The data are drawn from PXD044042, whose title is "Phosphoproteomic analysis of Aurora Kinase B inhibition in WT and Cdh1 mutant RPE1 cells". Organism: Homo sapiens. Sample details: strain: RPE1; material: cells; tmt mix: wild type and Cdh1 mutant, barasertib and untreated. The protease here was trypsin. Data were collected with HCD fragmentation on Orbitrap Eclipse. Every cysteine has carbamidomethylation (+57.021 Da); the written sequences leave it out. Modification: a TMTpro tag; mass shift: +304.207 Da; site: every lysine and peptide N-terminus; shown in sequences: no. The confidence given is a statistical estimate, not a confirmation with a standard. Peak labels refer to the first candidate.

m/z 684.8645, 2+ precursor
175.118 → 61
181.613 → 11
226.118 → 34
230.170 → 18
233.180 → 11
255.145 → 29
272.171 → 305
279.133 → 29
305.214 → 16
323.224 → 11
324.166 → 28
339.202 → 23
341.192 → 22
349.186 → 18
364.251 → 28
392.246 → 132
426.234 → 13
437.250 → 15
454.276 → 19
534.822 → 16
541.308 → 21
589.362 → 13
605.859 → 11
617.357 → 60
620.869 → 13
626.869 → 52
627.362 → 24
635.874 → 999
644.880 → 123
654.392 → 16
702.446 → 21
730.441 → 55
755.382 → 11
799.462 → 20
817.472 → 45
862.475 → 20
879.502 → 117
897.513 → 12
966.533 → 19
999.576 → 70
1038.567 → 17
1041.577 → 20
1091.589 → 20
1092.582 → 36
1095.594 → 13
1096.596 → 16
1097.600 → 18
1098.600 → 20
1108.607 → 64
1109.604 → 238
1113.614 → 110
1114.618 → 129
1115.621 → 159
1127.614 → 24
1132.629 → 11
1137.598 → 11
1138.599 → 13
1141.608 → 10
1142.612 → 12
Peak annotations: 175.118 is y1, 226.118 is PQ internal, 255.145 is y2-NH3, 272.171 is y2, 305.214 is tag ion, 339.202 is PQL internal, 341.192 is y3-H3PO4, 364.251 is a1, 392.246 is b1, 426.234 is PQLS internal, 454.276 is y4-H3PO4, 541.308 is y5-H3PO4, 589.362 is a3, 617.357 is b3, 635.874 is precursor-H3PO4 2+, 654.392 is y6-H3PO4, 702.446 is a4, 730.441 is b4, 799.462 is b5-H2O, 817.472 is b5, 879.502 is y8-H3PO4, 999.576 is b7-H3PO4
Assignment: SPQLSLS[Phospho]PR (0.99)
Modified residues: phosphorylation on S7; Precursor error: +0.7 ppm; Intensity explained: 61%; From protein: Protein Wiz (WIZ, O95785); Organism: Homo sapiens; Neutral mass: 1367.714 Da